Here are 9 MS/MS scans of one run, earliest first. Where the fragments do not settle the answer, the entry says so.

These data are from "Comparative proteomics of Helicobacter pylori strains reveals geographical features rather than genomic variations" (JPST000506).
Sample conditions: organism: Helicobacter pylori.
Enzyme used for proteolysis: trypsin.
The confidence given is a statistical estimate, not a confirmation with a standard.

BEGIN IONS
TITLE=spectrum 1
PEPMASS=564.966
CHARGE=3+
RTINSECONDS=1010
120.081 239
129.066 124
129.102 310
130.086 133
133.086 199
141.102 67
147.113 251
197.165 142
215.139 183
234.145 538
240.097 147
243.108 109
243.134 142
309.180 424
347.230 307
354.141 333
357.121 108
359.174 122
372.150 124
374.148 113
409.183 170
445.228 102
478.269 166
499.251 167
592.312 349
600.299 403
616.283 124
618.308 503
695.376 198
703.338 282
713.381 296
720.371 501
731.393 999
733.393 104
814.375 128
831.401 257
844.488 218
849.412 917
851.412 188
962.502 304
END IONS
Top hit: (+57.02)-KTETTLIEQNMLSK
Reliability: 0.60
Other contenders: KTE(+57.02)TTLIEQNMLSK, 0.10; another sequence or form, 0.30
Marked peaks for the first candidate: 147.113: y1, 234.145: y2, 347.230: y3, 478.269: y4, 592.312: y5, 720.371: y6, 849.412: y7, 962.502: y8, 618.308: b5, 731.393: b6, 129.102: y1-H2O, 130.086: y1-NH3, 703.338: y6-NH3, 831.401: y7-H2O, 499.251: b4-H2O, 600.299: b5-H2O, 713.381: b6-H2O, 215.139: int. TL, 243.108: int. QN, 243.134: int. IE, 354.141: int. EQN-H2O, 359.174: int. NML, 372.150: int. EQN, 374.148: int. QNM, 445.228: int. ETTL

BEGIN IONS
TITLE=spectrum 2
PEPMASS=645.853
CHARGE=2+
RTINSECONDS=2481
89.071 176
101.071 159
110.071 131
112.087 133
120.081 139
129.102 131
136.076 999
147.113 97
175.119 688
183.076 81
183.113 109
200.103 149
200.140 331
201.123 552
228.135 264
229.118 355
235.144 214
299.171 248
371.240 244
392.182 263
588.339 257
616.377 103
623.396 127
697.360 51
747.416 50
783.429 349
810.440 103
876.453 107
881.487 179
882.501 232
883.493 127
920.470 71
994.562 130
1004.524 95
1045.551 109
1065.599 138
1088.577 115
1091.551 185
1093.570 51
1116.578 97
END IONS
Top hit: DLYVC(+57.02)LRPVR
Reliability: 0.99
Backbone bonds with an ion: 5 of 9
From protein: Isocitrate dehydrogenase [NADP] (icd, P56063)
Location: 133-142
Cleavage: one end was not made by the enzyme
Order not shown by the fragments: V4-R7, P8-V9
Marked peaks: 175.119: y1, 371.240: y3, 588.339: y9 2+, 229.118: b2, 392.182: b3, 920.470: b7, 1116.578: b9, 623.396: y5-NH3, 783.429: y6-NH3, 882.501: y7-NH3, 201.123: a2, 112.087: imm(R-NH3), 136.076: imm(Y)

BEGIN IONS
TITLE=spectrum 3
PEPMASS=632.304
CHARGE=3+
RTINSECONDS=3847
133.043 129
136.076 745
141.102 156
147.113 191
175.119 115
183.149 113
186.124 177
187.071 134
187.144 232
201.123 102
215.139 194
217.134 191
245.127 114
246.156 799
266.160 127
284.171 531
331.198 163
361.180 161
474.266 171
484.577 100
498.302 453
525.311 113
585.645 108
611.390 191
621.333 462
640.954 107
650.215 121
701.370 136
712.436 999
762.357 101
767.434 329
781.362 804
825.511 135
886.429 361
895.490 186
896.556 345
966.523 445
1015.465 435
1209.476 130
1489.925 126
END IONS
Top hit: K(+57.02)QDGTLGEEVC(+57.02)FIDAR
Reliability: 0.50
Other contenders: (+57.02)-KQDGTLGEEVC(+57.02)FIDAR, 0.20; another sequence or form, 0.30
Marked peaks for the first candidate: 175.119: y1, 246.156: y2, 361.180: y3, 474.266: y4, 621.333: y5, 781.362: y6, 886.429: b8, 1015.465: b9, 133.043: imm(C(cam))

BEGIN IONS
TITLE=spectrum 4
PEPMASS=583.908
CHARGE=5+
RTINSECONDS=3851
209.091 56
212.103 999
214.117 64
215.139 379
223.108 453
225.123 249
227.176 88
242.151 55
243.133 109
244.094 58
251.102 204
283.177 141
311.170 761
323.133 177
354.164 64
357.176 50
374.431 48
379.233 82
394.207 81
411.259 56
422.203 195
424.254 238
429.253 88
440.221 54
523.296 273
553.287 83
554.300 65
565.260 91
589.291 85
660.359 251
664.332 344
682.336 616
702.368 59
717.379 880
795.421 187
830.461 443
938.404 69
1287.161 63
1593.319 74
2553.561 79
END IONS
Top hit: ELEPNVILGAN(+0.98)GIDRHENIIGHGYRK
Reliability: 0.80
Other contenders: ELEPNVILGANGIDRHEN(+0.98)IIGHGYRK, 0.05
From protein: Malate:quinone oxidoreductase (mqo, O24913)
Location: 135-160
Marked peaks for the first candidate: 523.296: y4, 660.359: y5, 717.379: y6, 830.461: y7, 243.133: b2, 682.336: b6, 795.421: b7, 225.123: b2-H2O, 354.164: b3-H2O, 565.260: b5-H2O, 664.332: b6-H2O, 215.139: a2, 212.103: int. PN, 214.117: int. NV, 227.176: int. IL, 242.151: int. LGA, 244.094: int. EN, 311.170: int. PNV, 357.176: int. ENI, 424.254: int. PNVI

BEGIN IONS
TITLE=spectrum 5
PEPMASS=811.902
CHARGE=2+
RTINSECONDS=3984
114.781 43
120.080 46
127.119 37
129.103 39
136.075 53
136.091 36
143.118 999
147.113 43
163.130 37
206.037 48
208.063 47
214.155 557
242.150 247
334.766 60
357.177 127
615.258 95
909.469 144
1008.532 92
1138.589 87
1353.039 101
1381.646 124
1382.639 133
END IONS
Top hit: (+57.02)-LADEEVESVNSFVK
Reliability: 0.35
Other contenders: another sequence or form, 0.65
Marked peaks: 147.113: y1, 909.469: y8, 1008.532: y9, 1381.646: y12, 242.150: b2, 357.177: b3, 615.258: b5, 129.103: y1-H2O, 143.118: a1, 214.155: a2, 120.080: imm(F), 1382.639: y12 isotope

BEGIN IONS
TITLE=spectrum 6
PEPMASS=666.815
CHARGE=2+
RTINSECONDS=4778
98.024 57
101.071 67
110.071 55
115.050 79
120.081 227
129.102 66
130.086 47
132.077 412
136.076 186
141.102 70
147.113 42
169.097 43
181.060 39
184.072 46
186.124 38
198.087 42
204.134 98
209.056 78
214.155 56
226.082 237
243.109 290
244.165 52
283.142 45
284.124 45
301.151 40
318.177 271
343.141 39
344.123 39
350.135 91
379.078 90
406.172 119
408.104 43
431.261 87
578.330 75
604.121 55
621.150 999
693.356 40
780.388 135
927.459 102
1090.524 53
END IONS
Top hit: not identified

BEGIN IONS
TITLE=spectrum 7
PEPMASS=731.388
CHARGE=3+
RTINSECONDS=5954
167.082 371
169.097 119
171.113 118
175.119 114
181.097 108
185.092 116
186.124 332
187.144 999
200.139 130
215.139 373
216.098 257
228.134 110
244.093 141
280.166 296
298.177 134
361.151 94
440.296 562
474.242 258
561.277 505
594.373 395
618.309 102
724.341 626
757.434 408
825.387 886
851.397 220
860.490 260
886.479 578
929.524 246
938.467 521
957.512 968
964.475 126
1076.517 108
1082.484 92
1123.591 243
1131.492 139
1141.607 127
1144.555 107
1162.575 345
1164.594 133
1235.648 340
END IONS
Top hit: (+57.02)-RLIPGYEAPSILTYSANNR
Reliability: 0.70
Other contenders: another sequence or form, 0.30
Marked peaks: 175.119: y1, 474.242: y4, 561.277: y5, 724.341: y6, 825.387: y7, 938.467: y8, 1235.648: y11, 440.296: b3, 594.373: b5, 757.434: b6, 886.479: b7, 957.512: b8, 1141.607: b10, 1123.591: b10-H2O, 929.524: a8, 167.082: int. PS-H2O, 169.097: int. AP, 185.092: int. PS, 187.144: int. LT-CO, 215.139: int. LT, 280.166: int. PSI-H2O, 298.177: int. PSI

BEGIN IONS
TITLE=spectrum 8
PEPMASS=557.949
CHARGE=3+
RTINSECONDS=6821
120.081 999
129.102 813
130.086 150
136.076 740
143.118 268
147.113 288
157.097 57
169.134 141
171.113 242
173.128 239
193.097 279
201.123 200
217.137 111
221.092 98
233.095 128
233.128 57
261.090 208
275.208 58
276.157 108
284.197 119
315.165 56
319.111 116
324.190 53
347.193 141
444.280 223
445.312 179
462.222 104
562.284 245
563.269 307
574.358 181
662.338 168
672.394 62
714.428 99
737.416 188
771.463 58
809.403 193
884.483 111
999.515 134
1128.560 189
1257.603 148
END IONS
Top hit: LGLMEEDFYK(+57.02)ELK
Reliability: 0.40
Other contenders: LGLMEEDFYKE(+57.02)LK, 0.35; another sequence or form, 0.25
Marked peaks for the first candidate: 147.113: y1, 574.358: y4, 737.416: y5, 884.483: y6, 999.515: y7, 1128.560: y8, 1257.603: y9, 171.113: b2, 284.197: b3, 129.102: y1-H2O, 130.086: y1-NH3, 143.118: a2, 233.095: int. ME-CO, 261.090: int. ME, 315.165: int. K(+57.02)E, 120.081: imm(F), 136.076: imm(Y)

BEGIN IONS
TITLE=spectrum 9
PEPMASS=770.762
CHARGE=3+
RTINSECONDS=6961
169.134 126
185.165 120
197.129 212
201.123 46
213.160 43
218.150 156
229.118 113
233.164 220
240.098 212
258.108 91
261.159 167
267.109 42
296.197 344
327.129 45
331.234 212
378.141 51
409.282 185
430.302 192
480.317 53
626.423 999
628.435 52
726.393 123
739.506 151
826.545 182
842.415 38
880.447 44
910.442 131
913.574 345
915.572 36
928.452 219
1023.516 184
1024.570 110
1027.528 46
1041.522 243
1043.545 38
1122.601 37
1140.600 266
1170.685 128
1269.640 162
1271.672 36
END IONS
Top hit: LFISHQN(+0.98)SLVEQSSIPVVIAK
Reliability: 0.90
Backbone bonds with an ion: 12 of 20
From protein: Universal stress protein HP_0031 (HP_0031, P64649)
Location: 117-137
Order not shown by the fragments: L1-F2, I3-Q6, N7-S8, L9-V10, P16-V17, A20-K21
Marked peaks: 218.150: y2, 331.234: y3, 430.302: y4, 626.423: y6, 739.506: y7, 826.545: y8, 913.574: y9, 261.159: b2, 726.393: b6, 928.452: b8, 1140.600: b10, 1269.640: b11, 201.123: y2-NH3, 910.442: b8-H2O, 1023.516: b9-H2O, 1122.601: b10-H2O, 233.164: a2, 169.134: int. PV-CO, 185.165: int. LV-CO, 197.129: int. PV, 213.160: int. LV, 229.118: int. VE, 240.098: int. EQ-H2O, 258.108: int. EQ, 296.197: int. PVV, 409.282: int. IPVV, 480.317: int. PVVIA